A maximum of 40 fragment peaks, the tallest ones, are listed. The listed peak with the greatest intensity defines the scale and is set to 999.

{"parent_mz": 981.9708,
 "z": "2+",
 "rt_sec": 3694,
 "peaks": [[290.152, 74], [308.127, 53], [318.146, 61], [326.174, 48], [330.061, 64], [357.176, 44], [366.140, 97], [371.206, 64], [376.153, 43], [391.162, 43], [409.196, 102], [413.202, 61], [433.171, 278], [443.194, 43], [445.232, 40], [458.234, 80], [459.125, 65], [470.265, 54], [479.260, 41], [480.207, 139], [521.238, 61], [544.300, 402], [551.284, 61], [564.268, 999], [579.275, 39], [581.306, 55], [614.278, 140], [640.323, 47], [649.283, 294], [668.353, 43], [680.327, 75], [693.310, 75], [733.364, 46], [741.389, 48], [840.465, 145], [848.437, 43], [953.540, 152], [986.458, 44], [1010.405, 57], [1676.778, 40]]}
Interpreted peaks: 564.268 (y5+) | 693.310 (y6+ +E) | 1010.405 (y9+ +SDD) | 371.206 (b3+ +[Acetyl]-ATR) | 458.234 (b4+ +S) | 741.389 (b7+ +PSV) | 840.465 (b8+ +V) | 953.540 (b9+ +I) | 318.146 (int. PGY) | 433.171 (int. PGYD)
Best hit: [Acetyl]-ATRSPSVVISDDEPGYDL (fairly high)
Mods: acetylation on the N-terminus | Error: +2.7 ppm | Matched intensity: 45% | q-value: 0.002 | Measured neutral mass: 1961.927 Da | Stretches of unproven order: A1-R3, P5-V7, S10-D12, P14-L18

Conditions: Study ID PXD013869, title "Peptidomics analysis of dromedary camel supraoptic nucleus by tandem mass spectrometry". Source organism: Camelus dromedarius. Seasonal peptidomics of the dromedary camel supraoptic nucleus, part of a study linking hypothalamo-neurohypophyseal system adaptation to summer dehydration. Tissue extracts from summer (n=3) and winter (n=4) animals were pooled by season, fractionated by HPLC, and peptide-containing fractions were characterized by LC-MS/MS for qualitative comparison. Sample details: run type: fraction series; material: supraoptic nucleus; setting: winter; extract: aqueous 2,5-dihydroxybenzoic acid extract, C18 HPLC fraction. Data were acquired on peptides that had not been treated with a protease. The instrument in this experiment was impact HD.